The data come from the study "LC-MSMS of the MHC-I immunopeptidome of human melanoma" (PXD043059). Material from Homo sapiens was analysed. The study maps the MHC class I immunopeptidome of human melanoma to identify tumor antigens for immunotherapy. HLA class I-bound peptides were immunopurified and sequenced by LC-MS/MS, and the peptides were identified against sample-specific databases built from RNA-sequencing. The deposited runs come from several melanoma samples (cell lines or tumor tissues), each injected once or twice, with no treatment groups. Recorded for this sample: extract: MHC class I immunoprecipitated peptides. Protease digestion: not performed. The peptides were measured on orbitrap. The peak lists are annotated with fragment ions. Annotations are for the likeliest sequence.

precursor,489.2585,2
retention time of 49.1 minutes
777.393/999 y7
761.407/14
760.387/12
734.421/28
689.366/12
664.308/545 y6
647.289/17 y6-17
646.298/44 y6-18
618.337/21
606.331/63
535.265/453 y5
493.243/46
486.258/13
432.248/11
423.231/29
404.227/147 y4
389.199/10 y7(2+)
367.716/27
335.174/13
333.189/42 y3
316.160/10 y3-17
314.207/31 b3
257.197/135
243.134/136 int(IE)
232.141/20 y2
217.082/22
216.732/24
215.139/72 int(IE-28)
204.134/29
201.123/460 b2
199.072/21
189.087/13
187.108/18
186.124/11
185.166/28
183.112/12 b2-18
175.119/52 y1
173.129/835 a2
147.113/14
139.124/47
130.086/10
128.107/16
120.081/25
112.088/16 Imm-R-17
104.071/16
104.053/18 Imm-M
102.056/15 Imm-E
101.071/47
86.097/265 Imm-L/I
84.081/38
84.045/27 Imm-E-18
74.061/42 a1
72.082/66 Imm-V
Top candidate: TVIEMATGR
Estimated confidence: 0.99
Mods: none; Monoisotopic mass: 976.5012 Da; Precursor error: +1.3 ppm; Intensity explained: 84%; Bond coverage: 7 of 8; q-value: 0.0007; From protein: Mitogen-activated protein kinase kinase kinase 6 (MAP3K6, O95382); Neutral mass: 976.502 Da; Order not shown by the fragments: T1-V2